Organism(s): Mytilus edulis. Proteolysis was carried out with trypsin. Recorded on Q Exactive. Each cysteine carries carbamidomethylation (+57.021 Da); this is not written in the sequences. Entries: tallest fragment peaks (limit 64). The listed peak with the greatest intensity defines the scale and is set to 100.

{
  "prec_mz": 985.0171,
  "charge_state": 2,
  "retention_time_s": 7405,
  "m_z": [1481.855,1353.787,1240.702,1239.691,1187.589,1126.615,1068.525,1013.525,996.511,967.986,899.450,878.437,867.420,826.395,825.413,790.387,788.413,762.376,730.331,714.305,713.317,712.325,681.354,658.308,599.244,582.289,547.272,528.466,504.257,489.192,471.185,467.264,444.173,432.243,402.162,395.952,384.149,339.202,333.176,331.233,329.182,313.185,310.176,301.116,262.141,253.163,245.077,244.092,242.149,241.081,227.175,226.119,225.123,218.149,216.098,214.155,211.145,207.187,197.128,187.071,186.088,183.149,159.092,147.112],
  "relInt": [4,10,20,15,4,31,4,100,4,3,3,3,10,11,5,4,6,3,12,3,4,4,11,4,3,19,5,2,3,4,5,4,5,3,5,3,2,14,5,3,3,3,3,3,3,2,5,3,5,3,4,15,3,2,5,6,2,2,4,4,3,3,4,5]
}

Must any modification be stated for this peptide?
Negative.

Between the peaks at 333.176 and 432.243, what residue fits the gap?
Peak-to-peak difference 99.067; matches valine (V), residue mass 99.068.

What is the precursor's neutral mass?
A neutral mass of 1968.020 Da follows from (m/z − 1.00728) × 2.

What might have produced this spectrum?
DANTSQLLLPQLQDVADK
Confidence in the match: almost certain, 99%

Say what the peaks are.
147.112 [y1] | 183.149 [LP-CO internal] | 186.088 [AN internal] | 187.071 [b2] | 211.145 [LP internal] | 214.155 [QL-CO internal] | 216.098 [NT internal] | 226.119 [PQ internal] | 227.175 [LL internal] | 242.149 [QL internal] | 244.092 [QD internal] | 262.141 [y2] | 301.116 [b3] | 329.182 [SQL internal] | 333.176 [y3] | 339.202 [LPQ internal] | 384.149 [b4-H2O] | 402.162 [b4] | 432.243 [y4] | 471.185 [b5-H2O] | 489.192 [b5] | 547.272 [y5] | 582.289 [PQLQD internal] | 599.244 [b6-H2O] | 658.308 [y6-NH3] | 681.354 [PQLQDV internal] | 712.325 [b7-H2O] | 713.317 [b7-NH3] | 730.331 [b7] | 788.413 [y7] | 825.413 [b8-H2O] | 826.395 [b8-NH3] | 899.450 [y8-NH3] | 1013.525 [y9] | 1126.615 [y10] | 1239.691 [y11] | 1240.702 [y11 13C]

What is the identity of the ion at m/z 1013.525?
What appears at m/z 1013.525 is y9, namely the last 9 residues (PQLQDVADK), charge 1+.

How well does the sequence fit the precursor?
m/z calculated: 985.0155. Resulting error: +1.7 ppm.

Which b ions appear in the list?
b2, b3, b4, b5 and b7.

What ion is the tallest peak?
Identity of m/z 1013.525: y9 - the last 9 residues (PQLQDVADK), charge 1+.